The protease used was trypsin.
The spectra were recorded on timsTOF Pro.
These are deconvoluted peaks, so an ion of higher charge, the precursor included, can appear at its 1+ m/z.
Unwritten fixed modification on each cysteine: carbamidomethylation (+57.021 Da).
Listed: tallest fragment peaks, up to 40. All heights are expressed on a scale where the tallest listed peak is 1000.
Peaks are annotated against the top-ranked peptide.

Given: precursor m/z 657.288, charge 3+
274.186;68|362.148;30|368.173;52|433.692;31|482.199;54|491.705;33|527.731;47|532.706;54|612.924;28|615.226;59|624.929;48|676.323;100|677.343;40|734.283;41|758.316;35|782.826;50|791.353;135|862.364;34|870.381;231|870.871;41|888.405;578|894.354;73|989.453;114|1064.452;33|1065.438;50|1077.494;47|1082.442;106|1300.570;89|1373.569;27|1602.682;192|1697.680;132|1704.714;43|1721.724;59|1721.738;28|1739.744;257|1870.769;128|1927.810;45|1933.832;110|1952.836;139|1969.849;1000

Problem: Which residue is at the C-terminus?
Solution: Arginine, R.

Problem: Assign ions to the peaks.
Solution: 274.186 [y2]; 676.323 [y6]; 791.353 [y7]; 888.405 [y8]; 989.453 [y9]; 1373.569 [y12]; 1602.682 [y14]; 1739.744 [y15]; 870.381 [y15++]; 1870.769 [y16]; 368.173 [b3]; 894.354 [b7]; 1082.442 [b9]; 1721.724 [y15-H2O]; 482.199 [b8-H2O++]; 1064.452 [b9-H2O]; 1065.438 [b9-NH3]; 1969.849 [prec]; 615.226 [PDSAED internal]

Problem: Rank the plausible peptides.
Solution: VMHTQCHSTPDSAEDVR
Reliability: near certain, 99%
Alternative assignments: none found

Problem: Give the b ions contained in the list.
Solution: b3, b7 and b9.